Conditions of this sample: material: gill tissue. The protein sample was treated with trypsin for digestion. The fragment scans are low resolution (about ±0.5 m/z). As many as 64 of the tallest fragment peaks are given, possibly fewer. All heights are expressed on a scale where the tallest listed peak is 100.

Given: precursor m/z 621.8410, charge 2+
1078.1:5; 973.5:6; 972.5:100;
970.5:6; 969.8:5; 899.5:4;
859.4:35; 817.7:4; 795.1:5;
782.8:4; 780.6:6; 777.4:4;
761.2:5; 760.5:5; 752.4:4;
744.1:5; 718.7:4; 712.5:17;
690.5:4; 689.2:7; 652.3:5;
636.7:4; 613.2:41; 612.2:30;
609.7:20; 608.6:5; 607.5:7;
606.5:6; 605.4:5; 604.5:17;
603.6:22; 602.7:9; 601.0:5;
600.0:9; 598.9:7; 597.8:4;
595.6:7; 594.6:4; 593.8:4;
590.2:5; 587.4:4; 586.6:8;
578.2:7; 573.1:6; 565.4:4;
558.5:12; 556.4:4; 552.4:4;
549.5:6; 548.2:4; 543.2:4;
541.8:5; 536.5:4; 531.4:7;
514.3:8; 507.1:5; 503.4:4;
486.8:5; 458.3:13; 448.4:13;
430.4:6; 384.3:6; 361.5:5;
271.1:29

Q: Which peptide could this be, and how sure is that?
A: NGVLFYTSTIK
Probability correct: 99%

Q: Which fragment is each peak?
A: [(271.1, "b3"), (361.5, "y3"), (384.3, "b4"), (448.4, "y4"), (514.3, "b5-NH3"), (549.5, "y5"), (613.2, "precursor-H2O++"), (712.5, "y6"), (777.4, "b7-H2O"), (859.4, "y7"), (972.5, "y8"), (973.5, "y8 iso1")]

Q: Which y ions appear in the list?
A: y3, y4, y5, y6, y7 and y8.